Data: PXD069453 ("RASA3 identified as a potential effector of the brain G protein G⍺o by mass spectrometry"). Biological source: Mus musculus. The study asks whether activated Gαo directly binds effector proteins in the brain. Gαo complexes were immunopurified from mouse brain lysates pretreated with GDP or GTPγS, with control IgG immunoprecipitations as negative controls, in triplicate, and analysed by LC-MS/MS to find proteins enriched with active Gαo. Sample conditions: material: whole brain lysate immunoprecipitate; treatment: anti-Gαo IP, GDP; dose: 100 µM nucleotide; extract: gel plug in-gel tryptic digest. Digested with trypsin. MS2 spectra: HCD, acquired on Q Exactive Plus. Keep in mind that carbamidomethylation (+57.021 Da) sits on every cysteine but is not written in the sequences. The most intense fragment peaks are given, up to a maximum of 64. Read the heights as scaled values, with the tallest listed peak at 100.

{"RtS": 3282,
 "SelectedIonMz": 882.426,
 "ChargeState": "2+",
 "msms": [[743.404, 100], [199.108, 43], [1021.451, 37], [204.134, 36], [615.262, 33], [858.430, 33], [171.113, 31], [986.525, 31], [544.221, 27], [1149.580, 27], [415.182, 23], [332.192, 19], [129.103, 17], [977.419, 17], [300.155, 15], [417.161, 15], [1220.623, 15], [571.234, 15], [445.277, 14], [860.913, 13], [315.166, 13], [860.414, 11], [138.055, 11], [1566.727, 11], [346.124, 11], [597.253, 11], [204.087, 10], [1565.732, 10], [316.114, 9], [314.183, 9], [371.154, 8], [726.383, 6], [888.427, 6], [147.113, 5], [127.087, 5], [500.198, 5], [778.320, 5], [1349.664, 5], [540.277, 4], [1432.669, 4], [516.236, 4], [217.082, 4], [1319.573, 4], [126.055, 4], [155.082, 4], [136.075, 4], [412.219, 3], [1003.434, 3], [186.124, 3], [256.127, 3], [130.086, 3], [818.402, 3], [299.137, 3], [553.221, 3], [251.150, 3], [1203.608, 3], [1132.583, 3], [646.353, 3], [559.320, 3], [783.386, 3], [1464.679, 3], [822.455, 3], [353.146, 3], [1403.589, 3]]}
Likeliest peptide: (+26.02)-TATDEAYKDPSNLQGK
How sure: probable
Alternative assignments: none close
PTMs: an acetaldehyde adduct on the N-terminus
Calculated mass: 1762.8374 Da
Matched intensity: 83%
Protein: Spectrin alpha chain, non-erythrocytic 1 (Sptan1, P16546)
Position in protein: 595-610
Species: Mus musculus
Observed mass: 1762.837 Da
Stretches of unproven order: T1-A2
Fragment ions:
  147.113 y1
  204.134 y2
  332.192 y3
  445.277 y4
  559.320 y5
  646.353 y6
  743.404 y7
  858.430 y8
  986.525 y9
  1149.580 y10
  1220.623 y11
  1349.664 y12
  1464.679 y13
  1565.732 y14
  783.386 y14^2+
  199.108 b2
  300.155 b3
  415.182 b4
  544.221 b5
  615.262 b6
  778.320 b7
  1021.451 b9
  1319.573 b12
  1432.669 b13
  129.103 y1-18
  130.086 y1-17
  186.124 y2-18
  314.183 y3-18
  315.166 y3-17
  726.383 y7-17
  1203.608 y11-17
  597.253 b6-18
  1003.434 b9-18
  171.113 a2
  217.082 int TD
  299.137 int PSN
  316.114 int DEA
  346.124 int TDE
  412.219 int PSNL
  417.161 int ATDE
  540.277 int PSNLQ
  136.075 imm Y
  1566.727 y14 13C